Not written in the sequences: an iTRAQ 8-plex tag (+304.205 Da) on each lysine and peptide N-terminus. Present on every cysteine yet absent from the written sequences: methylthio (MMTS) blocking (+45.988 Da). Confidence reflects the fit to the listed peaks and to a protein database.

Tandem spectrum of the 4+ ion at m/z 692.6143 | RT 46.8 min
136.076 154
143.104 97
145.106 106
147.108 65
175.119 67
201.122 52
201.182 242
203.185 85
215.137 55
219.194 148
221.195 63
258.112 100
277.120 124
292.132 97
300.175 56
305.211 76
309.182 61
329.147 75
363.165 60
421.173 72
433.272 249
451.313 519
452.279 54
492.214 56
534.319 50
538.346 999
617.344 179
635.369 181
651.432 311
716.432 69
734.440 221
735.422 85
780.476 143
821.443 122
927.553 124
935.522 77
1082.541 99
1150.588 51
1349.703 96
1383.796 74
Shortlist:
1. QTTVSNSQQAYQEAFEISK: confident, 99%
Mods: only the fixed ones | Chemical formula: C106[13C]14H191N31[15N]2O41 | Calculated monoisotopic mass: 2766.4286 Da | Precursor mass error: -0.2 ppm | Matched intensity: 71% | Bond coverage: 12 of 18 | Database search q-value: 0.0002 | Measured neutral mass: 2766.428 Da
Peak annotations:
mz,ion
538.346,y2
451.313,y1
651.432,y3
433.272,b1
734.440,b4
635.369,b3
617.344,b3-18
136.076,imm. Y
780.476,y4
277.120,int. FE
927.553,y5
292.132,int. YQ
1349.703,b10
935.522,b6
305.211,cleaved tag
329.147,int. QEA
421.173,int. YQE
716.432,b4-18
363.165,int. QAY
201.122,int. TV
1150.588,b8
534.319,b2

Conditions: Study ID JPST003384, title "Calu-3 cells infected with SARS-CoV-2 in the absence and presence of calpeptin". Species sampled: Homo sapiens. The sample: strain: Calu-3; material: cells. Peptides were generated by digestion with trypsin. Note that the instrument was TripleTOF 5600.